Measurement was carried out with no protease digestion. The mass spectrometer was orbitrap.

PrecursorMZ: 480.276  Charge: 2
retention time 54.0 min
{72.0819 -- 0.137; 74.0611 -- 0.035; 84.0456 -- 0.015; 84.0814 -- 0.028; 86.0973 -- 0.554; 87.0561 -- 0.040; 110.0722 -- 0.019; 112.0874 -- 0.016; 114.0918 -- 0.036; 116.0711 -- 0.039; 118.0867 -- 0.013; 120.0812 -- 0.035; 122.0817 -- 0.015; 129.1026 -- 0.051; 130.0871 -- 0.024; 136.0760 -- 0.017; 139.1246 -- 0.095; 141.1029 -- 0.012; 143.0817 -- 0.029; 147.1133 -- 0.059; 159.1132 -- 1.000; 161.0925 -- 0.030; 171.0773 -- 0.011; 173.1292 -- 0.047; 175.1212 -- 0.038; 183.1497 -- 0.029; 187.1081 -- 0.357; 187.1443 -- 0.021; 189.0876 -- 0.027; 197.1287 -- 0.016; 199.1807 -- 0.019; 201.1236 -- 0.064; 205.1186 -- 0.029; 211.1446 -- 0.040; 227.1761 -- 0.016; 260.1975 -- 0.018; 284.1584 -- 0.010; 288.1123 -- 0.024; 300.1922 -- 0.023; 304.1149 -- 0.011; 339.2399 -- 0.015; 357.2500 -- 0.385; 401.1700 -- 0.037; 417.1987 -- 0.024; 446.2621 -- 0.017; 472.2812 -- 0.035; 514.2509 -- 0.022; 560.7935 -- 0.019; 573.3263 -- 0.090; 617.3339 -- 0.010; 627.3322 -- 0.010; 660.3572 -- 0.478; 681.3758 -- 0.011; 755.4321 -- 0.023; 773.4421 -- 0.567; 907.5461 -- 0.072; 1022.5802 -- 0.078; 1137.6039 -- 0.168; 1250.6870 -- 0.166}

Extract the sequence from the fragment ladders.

The precursor at m/z 480.276, charge 2+, has a neutral mass of 958.537 Da.

y ladder as read from the C-terminus, with water plus a proton (19.018) as the base:
y1 147.1133: +128.0955 = K
y2 260.1975: +113.0842 = L/I
y3 357.2500: +97.0525 = P
y4 472.2812: +115.0312 = D
y5 573.3263: +101.0451 = T
y6 660.3572: +87.0309 = S
y7 773.4421: +113.0849 = L/I
From: last y ion; to: whole peptide (MH+); difference: 186.10 = a gap that may be S + V (this step gives no order)

b-ion series, N-terminus onward, starting at 1.007 (a proton):
b2 187.1081: +186.1008 = a gap that may be S + V (this step gives no order)
b3 300.1922: +113.0841 = L/I

Together the steps give [186.1008]LSTDPLK, with each open stretch written as its mass. Each L may be isoleucine.

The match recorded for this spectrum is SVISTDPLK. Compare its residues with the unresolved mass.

Gap 186.1008 -> SV (186.100)
Its calculated mass is 958.534 Da, and the precursor gives 958.537.

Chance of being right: 99%
Fragment assignments: 72.0819 V immonium; 74.0611 T immonium; 84.0814 K-NH3 immonium; 86.0973 L/I immonium; 129.1026 y1-H2O+; 130.0871 y1-NH3+; 147.1133 y1+; 159.1132 a2+; 161.0925 internal ST-CO; 171.0773 internal ST-H2O; 173.1292 internal IS-CO; 183.1497 internal PL-CO; 187.1081 b2+; 189.0876 internal ST; 201.1236 internal IS; 211.1446 internal PL; 260.1975 y2+; 300.1922 b3+; 304.1149 internal STD; 339.2399 y3-H2O+; 357.2500 y3+; 401.1700 internal STDP; 417.1987 internal ISTD; 472.2812 y4+; 573.3263 y5+; 660.3572 y6+; 755.4321 y7-H2O+; 773.4421 y7+